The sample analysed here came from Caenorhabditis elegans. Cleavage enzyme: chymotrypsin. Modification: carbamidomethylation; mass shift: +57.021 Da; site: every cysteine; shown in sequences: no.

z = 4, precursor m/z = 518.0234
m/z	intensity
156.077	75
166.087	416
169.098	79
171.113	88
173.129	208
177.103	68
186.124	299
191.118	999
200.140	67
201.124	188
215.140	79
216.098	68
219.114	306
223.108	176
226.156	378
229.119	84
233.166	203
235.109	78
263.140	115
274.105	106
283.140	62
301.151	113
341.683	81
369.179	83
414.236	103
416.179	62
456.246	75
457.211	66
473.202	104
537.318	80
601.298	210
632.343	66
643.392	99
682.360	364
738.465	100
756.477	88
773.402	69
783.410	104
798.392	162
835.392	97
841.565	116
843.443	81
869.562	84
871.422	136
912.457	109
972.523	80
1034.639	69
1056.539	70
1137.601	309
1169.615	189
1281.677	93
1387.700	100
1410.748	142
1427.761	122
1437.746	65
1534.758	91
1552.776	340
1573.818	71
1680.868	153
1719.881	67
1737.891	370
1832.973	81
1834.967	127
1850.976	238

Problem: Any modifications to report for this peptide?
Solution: No.

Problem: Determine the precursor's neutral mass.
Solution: 2068.064 Da. Working: subtract the proton mass 1.00728 from the m/z, then multiply by 4.

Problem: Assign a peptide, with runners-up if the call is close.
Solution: AFLGKDGDKPKETPKFSGF (confidence 99%)

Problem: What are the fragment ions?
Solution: 166.087 (y1 +F), 223.108 (y2 +G), 457.211 (y4 +FS), 682.360 (y6 +PK), 341.683 (y6^2+), 783.410 (y7 +T), 912.457 (y8 +E), 1137.601 (y10 +PK), 1437.746 (y13 +GDK), 1552.776 (y14 +D), 1680.868 (y15 +K), 1737.891 (y16 +G), 1850.976 (y17 +L), 219.114 (b2 +AF), 632.343 (b6), 1534.758 (y14-18), 1719.881 (y16-18), 1832.973 (y17-18), 191.118 (a2), 171.113 (internal LG), 186.124 (internal GK), 226.156 (internal KP), 235.109 (internal FS), 301.151 (internal GKD), 414.236 (internal LGKD), 416.179 (internal KDGD), 456.246 (internal PKET)

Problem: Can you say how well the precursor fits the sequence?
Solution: Error in ppm: +0.7 (calculated m/z 518.0230).

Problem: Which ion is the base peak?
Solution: m/z 191.118 is a2: the first 2 residues (AF), charge 1+, minus CO.

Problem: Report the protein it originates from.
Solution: Nuclear pore complex protein npp-16 (npp-16, Q7K6X4), residues 227 to 245.